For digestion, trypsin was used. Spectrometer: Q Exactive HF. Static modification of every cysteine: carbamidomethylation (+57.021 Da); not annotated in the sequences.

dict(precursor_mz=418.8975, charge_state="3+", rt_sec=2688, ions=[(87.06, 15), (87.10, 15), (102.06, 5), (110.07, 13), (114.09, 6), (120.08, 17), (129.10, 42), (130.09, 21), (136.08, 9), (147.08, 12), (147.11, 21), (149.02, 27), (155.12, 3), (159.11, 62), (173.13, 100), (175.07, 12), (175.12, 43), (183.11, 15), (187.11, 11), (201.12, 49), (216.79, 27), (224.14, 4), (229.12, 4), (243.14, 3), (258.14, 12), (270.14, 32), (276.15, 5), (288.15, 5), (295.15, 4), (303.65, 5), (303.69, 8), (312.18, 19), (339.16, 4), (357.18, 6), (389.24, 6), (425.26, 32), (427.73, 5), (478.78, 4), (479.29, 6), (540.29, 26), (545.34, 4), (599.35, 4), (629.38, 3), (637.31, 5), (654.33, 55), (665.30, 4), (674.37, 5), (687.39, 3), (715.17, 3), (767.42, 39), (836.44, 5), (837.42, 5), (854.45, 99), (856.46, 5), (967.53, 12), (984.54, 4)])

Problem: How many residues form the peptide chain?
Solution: Length: 11 residues.

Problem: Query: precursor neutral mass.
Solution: It comes to 1253.671 Da, via (m/z − 1.00728) × 3.

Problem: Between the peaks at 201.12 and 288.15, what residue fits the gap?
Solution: Here the gap is 87.03, a match for serine (S) with its residue mass of 87.03.

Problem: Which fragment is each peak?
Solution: 175.12 (y1); 312.18 (y2); 425.26 (y3); 540.29 (y4); 654.33 (y5); 767.42 (y6); 854.45 (y7); 427.73 (y7++); 967.53 (y8); 201.12 (b2); 288.15 (b3); 295.15 (y2-NH3); 637.31 (y5-NH3); 836.44 (y7-H2O); 837.42 (y7-NH3); 183.11 (b2-H2O); 270.14 (b3-H2O); 173.13 (a2); 147.08 (internal SS-CO); 175.07 (internal SS); 229.12 (internal DI); 87.06 (immonium N); 110.07 (immonium H)

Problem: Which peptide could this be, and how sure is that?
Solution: ISSLSLNDIHR
Conf.: almost certain

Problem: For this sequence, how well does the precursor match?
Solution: The mass error is -1.7 ppm, as the calculated m/z is 418.8982.

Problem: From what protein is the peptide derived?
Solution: SMU.243 protein (SMU.243, A0A8F5LSD7), residues 430 to 440; it is shared, with other genes numbering 1.

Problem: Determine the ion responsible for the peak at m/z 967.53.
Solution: For m/z 967.53, the assignment is y8: the last 8 residues (LSLNDIHR), charge 1+.